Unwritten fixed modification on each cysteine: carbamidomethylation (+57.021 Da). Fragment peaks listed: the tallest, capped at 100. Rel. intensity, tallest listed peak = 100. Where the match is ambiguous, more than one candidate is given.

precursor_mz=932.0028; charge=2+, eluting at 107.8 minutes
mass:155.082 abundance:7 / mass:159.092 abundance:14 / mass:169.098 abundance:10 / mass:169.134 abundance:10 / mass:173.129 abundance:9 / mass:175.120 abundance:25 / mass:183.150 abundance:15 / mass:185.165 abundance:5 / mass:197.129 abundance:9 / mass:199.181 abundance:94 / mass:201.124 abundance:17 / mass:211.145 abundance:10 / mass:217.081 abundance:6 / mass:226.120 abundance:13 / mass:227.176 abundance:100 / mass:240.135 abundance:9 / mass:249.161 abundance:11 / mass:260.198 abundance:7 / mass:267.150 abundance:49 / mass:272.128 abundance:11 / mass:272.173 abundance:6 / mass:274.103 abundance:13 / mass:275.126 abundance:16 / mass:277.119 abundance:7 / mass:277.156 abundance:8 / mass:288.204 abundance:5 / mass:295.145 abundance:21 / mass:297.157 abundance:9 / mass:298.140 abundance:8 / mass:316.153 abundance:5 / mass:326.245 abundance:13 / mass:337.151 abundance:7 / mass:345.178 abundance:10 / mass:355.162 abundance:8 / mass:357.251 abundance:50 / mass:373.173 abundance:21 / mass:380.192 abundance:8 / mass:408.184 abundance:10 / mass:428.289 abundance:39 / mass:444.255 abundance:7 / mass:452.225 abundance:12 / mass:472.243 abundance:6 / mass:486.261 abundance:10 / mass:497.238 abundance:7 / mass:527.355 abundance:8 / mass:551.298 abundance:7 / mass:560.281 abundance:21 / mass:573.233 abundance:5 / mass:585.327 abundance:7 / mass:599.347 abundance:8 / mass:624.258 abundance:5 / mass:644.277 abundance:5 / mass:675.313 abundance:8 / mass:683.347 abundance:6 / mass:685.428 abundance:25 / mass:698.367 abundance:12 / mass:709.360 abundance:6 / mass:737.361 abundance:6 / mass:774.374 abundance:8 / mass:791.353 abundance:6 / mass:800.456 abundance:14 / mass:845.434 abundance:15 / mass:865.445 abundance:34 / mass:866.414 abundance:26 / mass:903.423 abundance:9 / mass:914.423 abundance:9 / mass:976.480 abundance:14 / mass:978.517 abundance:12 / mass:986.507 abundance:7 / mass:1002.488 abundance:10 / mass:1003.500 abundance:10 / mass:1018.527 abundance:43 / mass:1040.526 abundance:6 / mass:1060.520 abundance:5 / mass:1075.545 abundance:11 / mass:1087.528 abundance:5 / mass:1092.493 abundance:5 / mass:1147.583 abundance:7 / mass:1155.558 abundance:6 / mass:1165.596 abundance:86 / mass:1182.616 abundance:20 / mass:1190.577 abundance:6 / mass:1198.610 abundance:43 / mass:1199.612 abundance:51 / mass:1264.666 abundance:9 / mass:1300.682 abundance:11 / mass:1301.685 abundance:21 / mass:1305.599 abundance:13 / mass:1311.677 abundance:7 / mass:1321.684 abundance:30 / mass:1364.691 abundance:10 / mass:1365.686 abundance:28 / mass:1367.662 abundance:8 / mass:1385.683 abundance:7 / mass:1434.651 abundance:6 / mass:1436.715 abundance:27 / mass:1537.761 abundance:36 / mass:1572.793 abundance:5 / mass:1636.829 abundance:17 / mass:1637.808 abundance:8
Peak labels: {"260.198": "y2+", "357.251": "y3+", "428.289": "y4+", "527.355": "y5+", "685.428": "y7+", "800.456": "y8+", "1018.527": "y10+", "1165.596": "y11+", "1264.666": "y12+", "1321.684": "y13+", "1436.715": "y14+", "1537.761": "y15+", "1636.829": "y16+", "227.176": "b2+", "326.245": "b3+", "599.347": "b6+", "1147.583": "y11-H2O+", "199.181": "a2+", "272.128": "internal DGV", "274.103": "internal TDG", "298.140": "internal VTD-H2O", "316.153": "internal VTD", "373.173": "internal VTDG"}
Rank 1: LIVTDGVFSMDGTVAPIK
Match confidence: 99%
Next best: none close
Modified residues: none
Monoisotopic mass: 1861.9859 Da
Precursor mass error: +2.7 ppm
Explained intensity: 43%
Protein match: Aminotransferase class I/classII large domain-containing protein (A0A8R2DNV7)
Protein positions: 204-221
Protein's organism: Bombyx mori
Precursor neutral mass: 1861.991 Da
Order taken from the database: S9-M10, G12-T13, I17-K18

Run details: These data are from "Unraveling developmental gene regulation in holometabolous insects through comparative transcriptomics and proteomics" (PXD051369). The origin of the sample is Bombyx mori. Conditions of this sample: material: whole animal; time: pupa, day 3 post-pupation; stage: pupa. Digestion of the proteins employed trypsin. The instrument was Orbitrap Exploris 480, and the fragmentation method was HCD.